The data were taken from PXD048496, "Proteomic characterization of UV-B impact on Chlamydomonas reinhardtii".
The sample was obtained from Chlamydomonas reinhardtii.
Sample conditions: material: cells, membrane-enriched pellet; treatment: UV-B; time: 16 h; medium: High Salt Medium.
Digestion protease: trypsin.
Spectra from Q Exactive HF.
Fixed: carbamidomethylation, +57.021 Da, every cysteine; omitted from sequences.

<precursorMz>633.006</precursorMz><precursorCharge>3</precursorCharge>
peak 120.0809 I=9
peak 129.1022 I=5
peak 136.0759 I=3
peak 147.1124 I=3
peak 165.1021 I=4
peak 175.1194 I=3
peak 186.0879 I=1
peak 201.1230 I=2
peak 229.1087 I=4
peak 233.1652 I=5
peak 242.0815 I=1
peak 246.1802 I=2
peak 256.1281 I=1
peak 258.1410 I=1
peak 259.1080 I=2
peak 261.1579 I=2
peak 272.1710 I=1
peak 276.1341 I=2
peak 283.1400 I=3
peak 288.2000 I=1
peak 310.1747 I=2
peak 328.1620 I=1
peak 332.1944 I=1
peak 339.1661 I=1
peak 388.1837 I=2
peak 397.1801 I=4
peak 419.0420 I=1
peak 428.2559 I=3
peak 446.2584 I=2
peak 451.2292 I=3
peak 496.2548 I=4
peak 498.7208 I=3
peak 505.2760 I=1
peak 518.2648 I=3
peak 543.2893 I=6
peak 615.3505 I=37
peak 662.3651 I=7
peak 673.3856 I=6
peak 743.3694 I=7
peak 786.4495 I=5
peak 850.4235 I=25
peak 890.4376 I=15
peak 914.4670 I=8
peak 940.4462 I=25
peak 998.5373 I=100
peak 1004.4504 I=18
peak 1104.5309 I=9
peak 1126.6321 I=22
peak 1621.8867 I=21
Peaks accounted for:
| m/z | ion |
|---|---|
| 175.1194 | y1 |
| 673.3856 | y5 |
| 786.4495 | y6 |
| 998.5373 | y8 |
| 1126.6321 | y9 |
| 1621.8867 | y14 |
| 276.1341 | b2 |
| 259.1080 | b2-NH3 |
| 186.0879 | internal AN |
| 233.1652 | internal IF-CO |
| 261.1579 | internal IF |
| 283.1400 | internal PAN |
| 328.1620 | internal NNV |
| 397.1801 | internal PANN |
| 496.2548 | internal PANNV |
| 120.0809 | Imm-F |
Plausible peptides:
1. FQPANNVKPDITHIFR (0.90)
Modifications: none
Chemical formula: C87H133N25O23
Calculated monoisotopic mass: 1896.0006 Da
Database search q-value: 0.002
Protein's organism: Chlamydomonas reinhardtii
Observed mass: 1895.996 Da